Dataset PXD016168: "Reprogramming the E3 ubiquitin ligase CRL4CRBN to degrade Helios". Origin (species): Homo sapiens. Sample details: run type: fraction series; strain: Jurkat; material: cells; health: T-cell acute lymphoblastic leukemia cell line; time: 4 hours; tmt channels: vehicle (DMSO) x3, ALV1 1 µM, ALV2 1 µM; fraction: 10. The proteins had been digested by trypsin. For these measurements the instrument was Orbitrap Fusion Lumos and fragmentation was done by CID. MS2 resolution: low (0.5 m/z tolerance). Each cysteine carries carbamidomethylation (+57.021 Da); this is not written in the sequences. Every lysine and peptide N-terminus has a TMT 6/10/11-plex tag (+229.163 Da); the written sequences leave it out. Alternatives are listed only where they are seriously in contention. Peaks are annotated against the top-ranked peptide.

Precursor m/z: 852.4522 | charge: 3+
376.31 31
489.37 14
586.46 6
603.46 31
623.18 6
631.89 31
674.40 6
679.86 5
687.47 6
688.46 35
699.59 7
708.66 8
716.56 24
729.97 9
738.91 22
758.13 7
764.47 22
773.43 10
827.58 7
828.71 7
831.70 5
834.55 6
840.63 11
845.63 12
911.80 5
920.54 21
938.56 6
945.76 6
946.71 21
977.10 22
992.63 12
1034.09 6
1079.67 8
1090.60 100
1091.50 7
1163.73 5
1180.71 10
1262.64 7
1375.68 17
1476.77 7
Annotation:
y1 376.31
y2 489.37
y3 603.46
y4 716.56
y5 845.63
y6 992.63
y7 1079.67
y8 1180.71
b4 674.40
b9 1262.64
b9++ 631.89
b10 1375.68
b10++ 688.46
b11 1476.77
b11++ 738.91
b14++ 920.54
b15++ 977.10
b17++ 1090.60
y3-NH3 586.46
y4-NH3 699.59
y5-H2O 827.58
y8-NH3 1163.73
b11-H2O++ 729.97
b12-H2O++ 773.43
Putative IDs: {"IETTGCNQEITSFEINLK": 0.99}
Intensity explained: 77%; Bond coverage: 10 of 17; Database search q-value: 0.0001; Measured neutral mass: 2554.335 Da